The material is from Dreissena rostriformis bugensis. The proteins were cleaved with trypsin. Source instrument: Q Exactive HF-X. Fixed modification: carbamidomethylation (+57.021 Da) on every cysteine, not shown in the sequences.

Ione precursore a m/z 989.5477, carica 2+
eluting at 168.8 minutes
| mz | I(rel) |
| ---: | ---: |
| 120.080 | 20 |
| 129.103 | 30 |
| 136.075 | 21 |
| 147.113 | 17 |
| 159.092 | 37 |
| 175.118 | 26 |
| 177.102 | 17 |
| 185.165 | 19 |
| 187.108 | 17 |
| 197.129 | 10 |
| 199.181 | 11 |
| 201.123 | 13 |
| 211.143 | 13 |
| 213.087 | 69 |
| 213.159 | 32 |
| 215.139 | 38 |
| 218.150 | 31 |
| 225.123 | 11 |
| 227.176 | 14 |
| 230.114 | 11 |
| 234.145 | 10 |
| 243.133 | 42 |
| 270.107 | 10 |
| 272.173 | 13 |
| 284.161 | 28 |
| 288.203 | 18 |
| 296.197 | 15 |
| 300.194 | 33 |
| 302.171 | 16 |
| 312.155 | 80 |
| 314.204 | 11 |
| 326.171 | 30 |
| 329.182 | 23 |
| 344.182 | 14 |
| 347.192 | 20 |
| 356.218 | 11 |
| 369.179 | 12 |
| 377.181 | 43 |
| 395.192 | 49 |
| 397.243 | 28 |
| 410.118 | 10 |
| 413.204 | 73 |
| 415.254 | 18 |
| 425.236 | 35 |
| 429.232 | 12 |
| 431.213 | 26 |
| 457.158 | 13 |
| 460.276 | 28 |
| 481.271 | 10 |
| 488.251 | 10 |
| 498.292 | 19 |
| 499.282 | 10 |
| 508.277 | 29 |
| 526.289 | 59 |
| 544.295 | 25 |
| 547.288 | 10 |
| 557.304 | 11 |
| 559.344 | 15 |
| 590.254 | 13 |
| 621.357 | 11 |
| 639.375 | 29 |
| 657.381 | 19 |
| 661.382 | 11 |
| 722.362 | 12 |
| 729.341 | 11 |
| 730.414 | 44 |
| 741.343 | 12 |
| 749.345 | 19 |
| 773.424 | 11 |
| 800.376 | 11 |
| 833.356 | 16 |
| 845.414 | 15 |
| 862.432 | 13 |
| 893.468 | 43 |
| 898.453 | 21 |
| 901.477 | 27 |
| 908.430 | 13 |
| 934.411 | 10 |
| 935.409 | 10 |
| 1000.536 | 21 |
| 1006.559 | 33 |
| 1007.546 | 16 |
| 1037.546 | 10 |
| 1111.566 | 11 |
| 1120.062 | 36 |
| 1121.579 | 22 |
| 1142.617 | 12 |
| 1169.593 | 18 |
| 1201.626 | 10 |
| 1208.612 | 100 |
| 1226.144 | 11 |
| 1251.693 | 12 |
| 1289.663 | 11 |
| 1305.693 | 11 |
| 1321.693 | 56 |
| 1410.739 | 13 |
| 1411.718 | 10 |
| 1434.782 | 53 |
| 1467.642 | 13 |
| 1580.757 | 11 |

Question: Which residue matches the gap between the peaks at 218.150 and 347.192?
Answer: The difference is 129.042, which corresponds to glutamate (E), residue mass 129.043.

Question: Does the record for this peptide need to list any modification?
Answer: None.

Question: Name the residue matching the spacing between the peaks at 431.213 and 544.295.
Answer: The gap equals 113.082 and corresponds to leucine or isoleucine (L/I), which has a residue mass of 113.084.

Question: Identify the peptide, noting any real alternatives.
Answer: {"ELTSILISDLYGNVLEAK": "90%"}

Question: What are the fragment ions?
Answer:
1208.612 → y11+
413.204 → b4-H2O+
526.289 → b5-H2O+
1321.693 → y12+
1434.782 → y13+
730.414 → y7+
893.468 → y8+
243.133 → b2+
215.139 → a2+
1006.559 → y9+
213.159 → internal-VL
218.150 → y2+
326.171 → b3-H2O+
129.103 → y1-H2O+
639.375 → b6-H2O+
284.161 → internal-LTS-H2O
460.276 → y4+
431.213 → b4+
544.295 → b5+
329.182 → y3-H2O+
1121.579 → y10+
136.075 → immonium Y
347.192 → y3+
185.165 → internal-VL-CO
657.381 → b6+
415.254 → internal-LTSI
147.113 → y1+
302.171 → internal-LTS
296.197 → internal-SIL-H2O
559.344 → y5+
344.182 → b3+
227.176 → internal-IL
201.123 → y2-NH3+
429.232 → internal-LISD
314.204 → internal-SIL
225.123 → b2-H2O+
1305.693 → b12+
199.181 → internal-IL-CO

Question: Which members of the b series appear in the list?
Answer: b2, b3, b4, b5, b6 and b12.

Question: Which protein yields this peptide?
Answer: Programmed cell death protein 4 (DPMN_027313, A0A9D4LV15, Dreissena polymorpha), residues 104 to 121.